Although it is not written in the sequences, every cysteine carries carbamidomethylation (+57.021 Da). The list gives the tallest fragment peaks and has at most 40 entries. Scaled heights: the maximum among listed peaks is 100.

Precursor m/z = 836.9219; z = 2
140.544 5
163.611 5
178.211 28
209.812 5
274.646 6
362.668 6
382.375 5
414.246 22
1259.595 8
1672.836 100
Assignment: RLSTGAGSTQGQDPAAR (0.60) / something else (0.40)
Matched peaks: 414.246 y4, 1259.595 b13, 1672.836 p

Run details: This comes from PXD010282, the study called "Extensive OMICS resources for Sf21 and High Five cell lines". Species in the dataset: Spodoptera frugiperda and Trichoplusia ni. The sample: strain: High Five; material: cells; extract: tryptic peptides, high pH reversed-phase prefractionated; method: MaxQuant Andromeda peak list, HCD FTMS. For digestion, trypsin was used. Note that fragments of known charge are reported as if singly charged.